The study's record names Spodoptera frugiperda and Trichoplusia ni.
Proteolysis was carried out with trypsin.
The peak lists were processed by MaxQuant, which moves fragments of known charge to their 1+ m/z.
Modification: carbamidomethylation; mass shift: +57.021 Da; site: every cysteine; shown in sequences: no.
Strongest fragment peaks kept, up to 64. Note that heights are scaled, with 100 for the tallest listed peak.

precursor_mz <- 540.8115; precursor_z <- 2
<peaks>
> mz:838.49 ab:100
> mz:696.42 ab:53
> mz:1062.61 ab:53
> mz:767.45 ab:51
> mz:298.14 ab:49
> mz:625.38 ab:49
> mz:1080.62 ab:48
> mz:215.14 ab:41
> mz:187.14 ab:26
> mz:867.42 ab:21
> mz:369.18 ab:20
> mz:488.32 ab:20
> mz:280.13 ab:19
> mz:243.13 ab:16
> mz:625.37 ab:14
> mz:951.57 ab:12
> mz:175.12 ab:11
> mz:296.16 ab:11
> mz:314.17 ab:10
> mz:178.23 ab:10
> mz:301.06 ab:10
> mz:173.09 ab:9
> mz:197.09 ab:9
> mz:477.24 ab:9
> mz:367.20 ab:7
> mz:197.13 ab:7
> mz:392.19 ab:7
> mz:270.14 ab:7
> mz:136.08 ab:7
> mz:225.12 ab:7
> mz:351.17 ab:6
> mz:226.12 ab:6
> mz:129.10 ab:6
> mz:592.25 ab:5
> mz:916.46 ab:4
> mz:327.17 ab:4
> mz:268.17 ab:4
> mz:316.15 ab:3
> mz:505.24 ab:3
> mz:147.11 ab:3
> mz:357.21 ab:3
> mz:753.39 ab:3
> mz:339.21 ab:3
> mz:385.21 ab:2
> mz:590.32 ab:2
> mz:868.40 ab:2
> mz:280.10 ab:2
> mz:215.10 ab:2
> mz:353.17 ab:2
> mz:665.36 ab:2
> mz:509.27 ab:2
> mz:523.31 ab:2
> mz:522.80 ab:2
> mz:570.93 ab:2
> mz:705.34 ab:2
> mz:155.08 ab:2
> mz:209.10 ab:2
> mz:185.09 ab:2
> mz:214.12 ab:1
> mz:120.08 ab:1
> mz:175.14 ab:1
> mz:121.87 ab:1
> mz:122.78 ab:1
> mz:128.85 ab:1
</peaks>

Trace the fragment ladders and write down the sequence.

The precursor sits at m/z 540.8115 with charge 2+, so the neutral mass is 1079.608 Da.

y series, C-terminal end first, starting from the mass of water plus a proton (19.018):
y1 175.12: +156.10 = R
y ion 488.32: +313.20 = an unassigned stretch
y ion 625.38: +137.06 = H
y ion 696.42: +71.04 = A
y ion 767.45: +71.03 = A
y ion 838.49: +71.04 = A
y ion 951.57: +113.08 = L/I
The gap from the last y ion to the whole peptide (MH+) is 129.05, which corresponds to E

The b series is read from the N-terminus and starts from a proton (1.007):
b2 243.13: +242.12 = perhaps E + L/I, or K + N (order unknown)
b3 314.17: +71.04 = A
b4 385.21: +71.04 = A

These singly charged ions give only part of the sequence: ELAAAH[313.20]R. Each L may be isoleucine.

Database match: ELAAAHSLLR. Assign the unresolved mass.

- SLL: calculated 313.200, observed 313.20
Total: 1079.609 Da calculated, 1079.608 Da from the precursor.

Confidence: firm
Fragment ions: 175.12 is y1; 209.10 is internal AH; 214.12 is internal AAA; 215.14 is a2; 225.12 is b2-H2O; 243.13 is b2; 296.16 is b3-H2O; 314.17 is b3; 357.21 is a4; 367.20 is b4-H2O; 385.21 is b4; 488.32 is y4; 625.38 is y5; 696.42 is y6; 767.45 is y7; 838.49 is y8; 951.57 is y9; 1080.62 is precursor